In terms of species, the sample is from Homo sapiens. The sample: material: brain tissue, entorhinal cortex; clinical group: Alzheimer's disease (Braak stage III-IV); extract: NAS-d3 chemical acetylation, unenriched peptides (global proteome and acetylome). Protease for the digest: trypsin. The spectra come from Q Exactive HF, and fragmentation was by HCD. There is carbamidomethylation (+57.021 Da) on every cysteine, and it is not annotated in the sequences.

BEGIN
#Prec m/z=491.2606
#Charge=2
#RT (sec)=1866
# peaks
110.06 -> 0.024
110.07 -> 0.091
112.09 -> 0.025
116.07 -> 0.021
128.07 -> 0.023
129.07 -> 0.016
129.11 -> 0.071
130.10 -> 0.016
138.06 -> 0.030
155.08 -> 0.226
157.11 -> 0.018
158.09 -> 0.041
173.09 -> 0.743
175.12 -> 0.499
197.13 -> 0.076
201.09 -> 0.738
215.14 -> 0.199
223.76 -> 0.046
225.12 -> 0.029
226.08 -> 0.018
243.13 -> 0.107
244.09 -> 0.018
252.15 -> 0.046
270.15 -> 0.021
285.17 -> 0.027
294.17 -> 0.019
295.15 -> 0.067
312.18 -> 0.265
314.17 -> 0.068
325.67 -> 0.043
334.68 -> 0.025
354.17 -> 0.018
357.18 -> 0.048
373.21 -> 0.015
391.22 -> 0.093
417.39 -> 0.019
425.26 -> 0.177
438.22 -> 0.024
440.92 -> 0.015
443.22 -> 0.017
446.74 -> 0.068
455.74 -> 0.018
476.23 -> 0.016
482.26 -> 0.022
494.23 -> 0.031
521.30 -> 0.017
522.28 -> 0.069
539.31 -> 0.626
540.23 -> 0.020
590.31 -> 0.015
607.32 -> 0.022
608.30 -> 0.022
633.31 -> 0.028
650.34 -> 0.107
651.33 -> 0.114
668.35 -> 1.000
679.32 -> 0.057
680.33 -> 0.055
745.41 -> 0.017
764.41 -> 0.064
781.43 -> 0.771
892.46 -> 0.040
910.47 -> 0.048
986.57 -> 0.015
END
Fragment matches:
175.12	y1 +R
312.18	y2 +H
425.26	y3 +L
539.31	y4 +N
270.15	y4++
668.35	y5 +E
334.68	y5++
781.43	y6 +I
391.22	y6++
910.47	y7 +E
455.74	y7++
201.09	b2 +AE
314.17	b3 +I
443.22	b4 +E
157.11	y1-H2O
158.09	y1-NH3
294.17	y2-H2O
295.15	y2-NH3
521.30	y4-H2O
522.28	y4-NH3
650.34	y5-H2O
651.33	y5-NH3
325.67	y5-H2O++
764.41	y6-NH3
892.46	y7-H2O
446.74	y7-H2O++
540.23	b5-NH3
173.09	a2
215.14	internal EI-CO
225.12	internal EI-H2O
226.08	internal EN-H2O
243.13	internal EI
244.09	internal EN
357.18	internal IEN
494.23	internal ENLH
110.07	immonium H
112.09	immonium R-NH3
Proposed peptide: AEIENLHR (secure)
Monoisotopic mass: 980.5039 Da | Explained intensity: 87% | Backbone bonds with an ion: 7 of 7 | From protein: Myelin-oligodendrocyte glycoprotein (MOG, Q16653) | Position in protein: 188-195 | Neutral mass: 980.507 Da